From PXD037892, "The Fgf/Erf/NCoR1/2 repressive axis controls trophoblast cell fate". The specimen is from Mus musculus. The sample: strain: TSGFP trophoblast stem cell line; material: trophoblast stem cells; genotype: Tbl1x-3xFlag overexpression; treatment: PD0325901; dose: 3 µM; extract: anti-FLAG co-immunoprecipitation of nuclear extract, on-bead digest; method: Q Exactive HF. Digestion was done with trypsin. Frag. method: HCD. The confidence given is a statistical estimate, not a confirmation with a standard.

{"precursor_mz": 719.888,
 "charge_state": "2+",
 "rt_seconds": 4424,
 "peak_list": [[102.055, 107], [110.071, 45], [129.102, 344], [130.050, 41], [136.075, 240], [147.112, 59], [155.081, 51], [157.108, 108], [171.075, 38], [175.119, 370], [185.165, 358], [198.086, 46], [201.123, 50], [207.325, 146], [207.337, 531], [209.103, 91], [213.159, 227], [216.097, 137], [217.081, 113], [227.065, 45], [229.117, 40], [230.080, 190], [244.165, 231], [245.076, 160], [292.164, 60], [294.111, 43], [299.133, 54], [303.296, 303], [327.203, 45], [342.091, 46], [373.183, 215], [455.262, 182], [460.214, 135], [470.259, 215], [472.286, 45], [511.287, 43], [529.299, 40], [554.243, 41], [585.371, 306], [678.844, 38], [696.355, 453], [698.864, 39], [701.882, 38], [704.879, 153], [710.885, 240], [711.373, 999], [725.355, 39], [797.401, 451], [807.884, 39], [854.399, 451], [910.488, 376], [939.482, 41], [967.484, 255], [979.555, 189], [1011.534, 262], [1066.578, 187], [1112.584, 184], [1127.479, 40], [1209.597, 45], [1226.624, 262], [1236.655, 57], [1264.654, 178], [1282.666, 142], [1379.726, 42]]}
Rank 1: RSESPPAELPSLR [fairly confident]
Molecular formula: C61H103N19O21
Matched intensity: 40%
Bond coverage: 7 of 12
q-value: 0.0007
Neutral mass: 1437.761 Da
Residues whose order the peaks leave open: S2-E3, P5-A7, P10-L12
Peak assignments:
ion	m/z
immonium E	102.055
y1-H2O	157.108
y1	175.119
b3	373.183
y4-NH3	455.262
b4	460.214
y4	472.286
y5	585.371
prec-H2O(2+)	710.885
prec-NH3(2+)	711.373
b7	725.355
b8	854.399
a9	939.482
b9	967.484
y9	979.555
y10	1066.578
a12	1236.655
b12	1264.654
y12	1282.666